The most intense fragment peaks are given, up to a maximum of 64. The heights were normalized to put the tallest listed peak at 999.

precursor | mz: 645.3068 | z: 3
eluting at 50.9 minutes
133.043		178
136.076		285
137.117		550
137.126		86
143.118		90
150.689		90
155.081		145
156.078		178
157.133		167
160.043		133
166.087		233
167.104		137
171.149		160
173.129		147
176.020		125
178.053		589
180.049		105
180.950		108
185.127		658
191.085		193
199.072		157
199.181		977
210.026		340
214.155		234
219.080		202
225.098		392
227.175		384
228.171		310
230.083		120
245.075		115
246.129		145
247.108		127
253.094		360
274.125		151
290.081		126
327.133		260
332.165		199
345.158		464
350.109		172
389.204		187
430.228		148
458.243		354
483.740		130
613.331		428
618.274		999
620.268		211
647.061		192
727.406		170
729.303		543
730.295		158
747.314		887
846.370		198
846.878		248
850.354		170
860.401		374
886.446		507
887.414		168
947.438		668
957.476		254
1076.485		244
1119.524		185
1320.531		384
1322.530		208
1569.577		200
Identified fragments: 185.127 = y1 | 345.158 = y2 | 458.243 = y3 | 618.274 = y4 | 747.314 = y5 | 860.401 = y6 | 947.438 = y7 | 1076.485 = y8 | 1320.531 = y10 | 729.303 = y11^2 | 227.175 = b2 | 730.295 = y5-NH3 | 199.181 = a2 | 133.043 = C(cam) immonium
Likeliest peptide: LLK[Label:13C(6)15N(2)]NHDEESLEC[Carbamidomethyl]LC[Carbamidomethyl]R[Label:13C(6)15N(4)] - 90%
Matched intensity: 41%
Backbone bonds with an ion: 11 of 14
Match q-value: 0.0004

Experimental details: Material from Homo sapiens was analysed. Sample conditions: strain: HEK293; material: cells; extract: streptavidin pulldown; silac mix: light naive cells vs heavy SBP-tagged eIF4A1-expressing cells. Protease for the digest: trypsin. Instrument used: Q Exactive.